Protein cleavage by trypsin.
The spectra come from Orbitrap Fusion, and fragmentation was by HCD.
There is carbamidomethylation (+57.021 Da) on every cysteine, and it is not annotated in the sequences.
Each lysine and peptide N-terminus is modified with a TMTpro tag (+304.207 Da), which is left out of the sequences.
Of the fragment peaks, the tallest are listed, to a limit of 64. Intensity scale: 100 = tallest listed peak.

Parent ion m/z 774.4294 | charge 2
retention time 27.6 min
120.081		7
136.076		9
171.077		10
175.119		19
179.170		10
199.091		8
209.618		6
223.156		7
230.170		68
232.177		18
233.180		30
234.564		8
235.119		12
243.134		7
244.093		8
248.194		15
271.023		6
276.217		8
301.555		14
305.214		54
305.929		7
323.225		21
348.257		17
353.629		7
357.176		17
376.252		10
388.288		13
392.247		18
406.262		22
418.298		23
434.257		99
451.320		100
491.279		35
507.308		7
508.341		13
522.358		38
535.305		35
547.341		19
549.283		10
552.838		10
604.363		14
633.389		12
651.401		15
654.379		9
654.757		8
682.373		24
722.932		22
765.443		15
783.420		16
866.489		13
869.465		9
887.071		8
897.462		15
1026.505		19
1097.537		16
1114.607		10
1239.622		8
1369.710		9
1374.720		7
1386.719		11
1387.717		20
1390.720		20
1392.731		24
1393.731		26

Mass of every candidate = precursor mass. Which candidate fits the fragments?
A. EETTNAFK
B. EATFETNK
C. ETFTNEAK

ETFTNEAK, candidate C. Counting the matched b and y ions gives 4 for A, 4 for B and 13 for C.

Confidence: 99%
Identified fragments:
  120.081 immonium F
  244.093 internal NE
  305.214 tag ion
  406.262 a1
  434.257 b1
  451.320 y1
  507.308 a2
  522.358 y2
  535.305 b2
  633.389 y3-H2O
  651.401 y3
  654.379 a3
  682.373 b3
  765.443 y4
  783.420 b4
  866.489 y5
  869.465 a5
  897.462 b5
  1026.505 b6
  1097.537 b7
  1114.607 y7